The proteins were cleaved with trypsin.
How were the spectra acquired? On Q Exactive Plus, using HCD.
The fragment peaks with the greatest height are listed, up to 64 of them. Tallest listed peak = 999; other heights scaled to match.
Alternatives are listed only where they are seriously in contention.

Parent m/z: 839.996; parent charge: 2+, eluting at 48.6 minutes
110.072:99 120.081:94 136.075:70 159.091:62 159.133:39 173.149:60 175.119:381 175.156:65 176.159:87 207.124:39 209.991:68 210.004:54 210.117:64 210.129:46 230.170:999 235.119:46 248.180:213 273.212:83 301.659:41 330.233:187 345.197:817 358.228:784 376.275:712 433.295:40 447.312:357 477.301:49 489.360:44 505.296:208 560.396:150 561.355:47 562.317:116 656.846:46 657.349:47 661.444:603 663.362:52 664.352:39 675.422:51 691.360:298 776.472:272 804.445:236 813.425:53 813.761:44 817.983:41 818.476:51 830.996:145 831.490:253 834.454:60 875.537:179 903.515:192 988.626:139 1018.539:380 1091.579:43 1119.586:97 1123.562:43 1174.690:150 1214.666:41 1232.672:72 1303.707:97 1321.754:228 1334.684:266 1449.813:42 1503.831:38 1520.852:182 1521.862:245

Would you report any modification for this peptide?
Yes: a TMT 6/10/11-plex tag on the N-terminus and a TMT 6/10/11-plex tag on K11.

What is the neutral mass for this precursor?
The m/z less the proton mass (1.00728), all multiplied by 2, is 1677.977 Da.

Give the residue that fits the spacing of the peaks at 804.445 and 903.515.
It works out to 99.070, which fits valine (V) (residue mass 99.068).

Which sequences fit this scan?
(tmt)-QFGELVDTLAK(tmt) (almost certain)

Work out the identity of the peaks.
imm(F) (120.081) | whole tag (230.170) | a(1) (330.233) | b(1) (358.228) | y(1) (376.275) | y(2) (447.312) | a(2) (477.301) | b(2) (505.296) | y(3) (560.396) | b(3) (562.317) | y(4) (661.444) | a(4) (663.362) | b(4) (691.360) | y(5) (776.472) | b(5) (804.445) | y(6) (875.537) | b(6) (903.515) | y(7) (988.626) | b(7) (1018.539) | b(8) (1119.586) | y(9) (1174.690) | b(9)-H2O (1214.666) | b(9) (1232.672) | b(10) (1303.707) | y(10) (1321.754)

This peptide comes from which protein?
AMP-binding protein (E8L03_16670, A0ABX6NLF6), residues 41 to 51; the same sequence is also encoded elsewhere (other genes: 1).